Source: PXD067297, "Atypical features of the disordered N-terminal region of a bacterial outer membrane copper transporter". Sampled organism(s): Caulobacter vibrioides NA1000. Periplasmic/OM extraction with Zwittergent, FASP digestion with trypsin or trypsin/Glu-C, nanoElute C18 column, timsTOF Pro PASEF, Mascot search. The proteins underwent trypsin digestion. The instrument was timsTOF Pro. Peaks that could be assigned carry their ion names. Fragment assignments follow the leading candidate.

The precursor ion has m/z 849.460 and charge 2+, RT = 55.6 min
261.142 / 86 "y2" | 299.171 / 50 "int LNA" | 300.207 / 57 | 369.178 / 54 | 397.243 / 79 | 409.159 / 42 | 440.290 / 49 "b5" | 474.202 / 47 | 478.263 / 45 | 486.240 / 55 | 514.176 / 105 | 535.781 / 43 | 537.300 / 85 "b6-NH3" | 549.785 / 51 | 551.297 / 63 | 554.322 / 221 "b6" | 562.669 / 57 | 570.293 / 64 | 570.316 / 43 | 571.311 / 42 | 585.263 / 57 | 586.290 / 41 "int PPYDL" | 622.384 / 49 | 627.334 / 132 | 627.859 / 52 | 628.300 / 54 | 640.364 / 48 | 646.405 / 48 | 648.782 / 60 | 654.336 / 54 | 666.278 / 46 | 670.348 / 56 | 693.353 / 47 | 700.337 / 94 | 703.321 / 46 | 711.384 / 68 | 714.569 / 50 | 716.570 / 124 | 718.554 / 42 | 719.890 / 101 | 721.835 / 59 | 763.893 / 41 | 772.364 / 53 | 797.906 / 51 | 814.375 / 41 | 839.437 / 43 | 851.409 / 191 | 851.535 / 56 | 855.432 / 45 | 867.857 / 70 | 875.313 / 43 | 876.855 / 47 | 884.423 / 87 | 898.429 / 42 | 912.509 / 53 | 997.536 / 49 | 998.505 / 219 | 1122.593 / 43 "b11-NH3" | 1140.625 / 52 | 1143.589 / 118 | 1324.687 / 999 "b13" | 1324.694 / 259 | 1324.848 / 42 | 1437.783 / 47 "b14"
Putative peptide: IAVGVNPPYDLNAIIE
Chance of being right: 0.60
Neutral mass: 1696.905 Da